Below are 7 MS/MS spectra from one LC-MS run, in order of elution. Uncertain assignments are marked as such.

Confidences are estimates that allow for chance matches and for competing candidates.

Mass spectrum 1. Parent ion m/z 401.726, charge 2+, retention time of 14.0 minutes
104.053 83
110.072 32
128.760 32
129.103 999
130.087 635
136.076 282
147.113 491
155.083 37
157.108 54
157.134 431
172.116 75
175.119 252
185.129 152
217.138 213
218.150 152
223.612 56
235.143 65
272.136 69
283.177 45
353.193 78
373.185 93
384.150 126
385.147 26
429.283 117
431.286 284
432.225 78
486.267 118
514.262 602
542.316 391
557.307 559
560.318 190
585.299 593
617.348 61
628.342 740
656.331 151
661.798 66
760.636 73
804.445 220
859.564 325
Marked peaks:
| m/z | ion |
|---|---|
| 129.10 | y1-H2O |
| 628.34 | a6 |
| 130.09 | y1-NH3 |
| 514.26 | b4 |
| 585.30 | b5 |
| 557.31 | a5 |
| 147.11 | y1 |
| 157.13 | LA-CO internal |
| 185.13 | LA internal |
| 218.15 | y2 |
| 656.33 | b6 |
| 384.15 | b3-NH3 |
| 486.27 | a4 |
| 373.19 | a3 |
| 272.14 | b2 |
Top candidate: RDELAAK - 70%

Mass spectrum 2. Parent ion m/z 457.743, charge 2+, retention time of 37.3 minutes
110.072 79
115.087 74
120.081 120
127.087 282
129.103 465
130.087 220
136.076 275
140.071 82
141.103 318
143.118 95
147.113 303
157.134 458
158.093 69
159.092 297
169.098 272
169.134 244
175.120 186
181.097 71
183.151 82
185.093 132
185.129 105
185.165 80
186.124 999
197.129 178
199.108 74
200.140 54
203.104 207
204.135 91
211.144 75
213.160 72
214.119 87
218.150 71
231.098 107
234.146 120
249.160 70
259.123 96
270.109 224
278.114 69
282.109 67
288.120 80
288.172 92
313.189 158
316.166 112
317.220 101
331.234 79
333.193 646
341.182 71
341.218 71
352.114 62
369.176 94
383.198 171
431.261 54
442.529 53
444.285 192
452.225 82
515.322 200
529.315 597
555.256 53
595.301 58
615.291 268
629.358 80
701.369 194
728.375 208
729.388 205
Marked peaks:
| m/z | ion |
|---|---|
| 186.12 | a2 |
| 333.19 | y2 |
| 529.32 | y4 |
| 129.10 | y1-H2O |
| 147.11 | y1 |
| 159.09 | Imm-W |
| 270.11 | GDP internal |
| 130.09 | y1-NH3 |
| 701.37 | y6 |
| 316.17 | y2-NH3 |
| 369.18 | VGDP internal |
| 214.12 | b2 |
Top candidate: NVGDPVWK - 65%

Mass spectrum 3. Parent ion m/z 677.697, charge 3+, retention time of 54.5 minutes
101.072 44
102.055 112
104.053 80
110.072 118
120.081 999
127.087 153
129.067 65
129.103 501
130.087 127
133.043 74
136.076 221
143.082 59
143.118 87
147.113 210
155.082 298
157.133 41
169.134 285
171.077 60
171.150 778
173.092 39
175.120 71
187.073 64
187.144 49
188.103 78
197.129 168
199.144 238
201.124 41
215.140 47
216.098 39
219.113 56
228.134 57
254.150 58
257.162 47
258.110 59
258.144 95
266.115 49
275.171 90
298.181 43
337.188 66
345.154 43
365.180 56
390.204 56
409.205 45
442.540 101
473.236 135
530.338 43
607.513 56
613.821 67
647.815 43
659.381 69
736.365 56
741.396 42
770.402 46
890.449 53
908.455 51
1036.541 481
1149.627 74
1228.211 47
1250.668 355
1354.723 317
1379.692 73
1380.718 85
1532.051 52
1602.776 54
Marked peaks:
| m/z | ion |
|---|---|
| 120.08 | Imm-F |
| 171.15 | a2 |
| 129.10 | y1-H2O |
| 1036.54 | y8 |
| 1250.67 | y10 |
| 155.08 | GP internal |
| 169.13 | PV-CO internal |
| 199.14 | b2 |
| 147.11 | y1 |
| 197.13 | PV internal |
| 127.09 | GP-CO internal |
| 130.09 | y1-NH3 |
| 102.06 | Imm-E |
| 1149.63 | y9 |
| 1379.69 | y11 |
| 659.38 | y5 |
| 187.07 | EG internal |
| 258.11 | AEG internal |
| 254.15 | GPV internal |
| 228.13 | NL internal |
| 908.46 | y16-NH3^2+ |
| 187.14 | TI-CO internal |
| 257.16 | y4-NH3^2+ |
| 215.14 | TI internal |
| 770.40 | y6-H2O |
| 530.34 | y4 |
Top candidate: VVAEGPVETIFTEENLRK - 90%

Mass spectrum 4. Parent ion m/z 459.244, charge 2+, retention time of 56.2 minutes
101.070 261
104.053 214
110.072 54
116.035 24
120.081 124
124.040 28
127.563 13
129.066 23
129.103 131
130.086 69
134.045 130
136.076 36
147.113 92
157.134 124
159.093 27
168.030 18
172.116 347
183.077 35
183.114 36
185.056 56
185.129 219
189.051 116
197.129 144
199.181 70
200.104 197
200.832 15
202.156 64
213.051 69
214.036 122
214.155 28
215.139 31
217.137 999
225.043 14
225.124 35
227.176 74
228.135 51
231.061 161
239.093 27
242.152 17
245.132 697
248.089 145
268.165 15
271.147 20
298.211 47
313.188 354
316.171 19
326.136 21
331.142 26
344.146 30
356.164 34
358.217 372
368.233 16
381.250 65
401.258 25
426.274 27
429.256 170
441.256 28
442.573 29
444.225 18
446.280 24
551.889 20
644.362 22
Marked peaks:
| m/z | ion |
|---|---|
| 217.14 | a2 |
| 245.13 | b2 |
| 358.22 | b3 |
| 313.19 | LAQ internal |
| 101.07 | Imm-Q |
| 185.13 | LA internal |
| 104.05 | Imm-M |
| 200.10 | AQ internal |
| 429.26 | b4 |
| 231.06 | y2-NH3 |
| 248.09 | y2 |
| 134.05 | y1 |
| 157.13 | LA-CO internal |
| 227.18 | IL internal |
| 199.18 | IL-CO internal |
| 228.14 | LN internal |
| 298.21 | ILA internal |
| 344.15 | y3-NH3 |
| 214.16 | QL-CO internal |
| 426.27 | ILAQ internal |
| 401.26 | a4 |
| 116.04 | y1-H2O |
| 242.15 | QL internal |
Top candidate: MILAQLND - 65%

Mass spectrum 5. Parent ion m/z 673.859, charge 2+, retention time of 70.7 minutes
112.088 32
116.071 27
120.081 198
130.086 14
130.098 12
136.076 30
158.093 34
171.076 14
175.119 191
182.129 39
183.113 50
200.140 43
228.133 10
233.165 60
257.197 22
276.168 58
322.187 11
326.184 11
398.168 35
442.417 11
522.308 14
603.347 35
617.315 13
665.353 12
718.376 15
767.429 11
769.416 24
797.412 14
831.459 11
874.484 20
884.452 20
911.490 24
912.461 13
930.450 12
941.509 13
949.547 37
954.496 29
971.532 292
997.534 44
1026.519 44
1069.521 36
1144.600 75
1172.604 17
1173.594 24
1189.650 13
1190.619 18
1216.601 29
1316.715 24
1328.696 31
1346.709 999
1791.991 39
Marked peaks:
| m/z | ion |
|---|---|
| 1346.71 | precursor |
| 120.08 | Imm-F |
| 175.12 | y1 |
| 1144.60 | a10 |
| 200.14 | a2 |
| 158.09 | y1-NH3 |
| 112.09 | Imm-R-NH3 |
| 1172.60 | b10 |
| 665.35 | precursor-NH3^2+ |
| 322.19 | y2 |
| 767.43 | b7 |
| 228.13 | b2 |
Top candidate: NLKNSPLEEFR - 25%

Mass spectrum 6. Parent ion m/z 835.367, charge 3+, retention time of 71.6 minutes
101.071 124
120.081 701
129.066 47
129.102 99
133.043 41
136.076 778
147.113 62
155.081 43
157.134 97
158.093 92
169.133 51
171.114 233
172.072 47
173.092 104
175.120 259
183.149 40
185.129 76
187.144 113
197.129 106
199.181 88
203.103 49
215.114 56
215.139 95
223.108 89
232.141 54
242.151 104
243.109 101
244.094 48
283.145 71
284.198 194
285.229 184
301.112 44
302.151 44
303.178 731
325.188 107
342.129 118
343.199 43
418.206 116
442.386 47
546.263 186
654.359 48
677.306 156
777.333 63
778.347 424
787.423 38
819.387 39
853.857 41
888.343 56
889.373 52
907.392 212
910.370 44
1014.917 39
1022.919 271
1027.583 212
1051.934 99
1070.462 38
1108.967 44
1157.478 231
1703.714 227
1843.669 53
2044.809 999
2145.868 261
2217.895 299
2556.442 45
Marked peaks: -
Top candidate: unidentified

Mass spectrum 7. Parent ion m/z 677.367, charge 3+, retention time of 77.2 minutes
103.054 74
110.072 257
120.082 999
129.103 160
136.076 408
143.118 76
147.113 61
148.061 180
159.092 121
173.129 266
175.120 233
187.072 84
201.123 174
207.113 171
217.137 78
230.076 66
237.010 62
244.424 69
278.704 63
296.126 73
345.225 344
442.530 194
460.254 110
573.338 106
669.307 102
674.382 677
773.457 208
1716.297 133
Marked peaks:
| m/z | ion |
|---|---|
| 120.08 | Imm-F |
| 674.38 | y6 |
| 345.23 | y3 |
| 173.13 | SL-CO internal |
| 110.07 | Imm-H |
| 175.12 | y1 |
| 773.46 | y7 |
| 201.12 | SL internal |
| 207.11 | a2 |
| 460.25 | y4 |
| 573.34 | y5 |
| 187.07 | DA internal |
| 230.08 | ND internal |
Top candidate: FSVNDHLMSLIVTIDAVR - 90%

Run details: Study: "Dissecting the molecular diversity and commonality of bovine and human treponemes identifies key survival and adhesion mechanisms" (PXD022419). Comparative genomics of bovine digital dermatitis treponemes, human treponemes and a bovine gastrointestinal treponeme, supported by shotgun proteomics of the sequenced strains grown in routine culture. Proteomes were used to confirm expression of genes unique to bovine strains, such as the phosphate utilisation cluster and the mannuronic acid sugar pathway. The protease used was trypsin. Acquisition instrument: Q Exactive.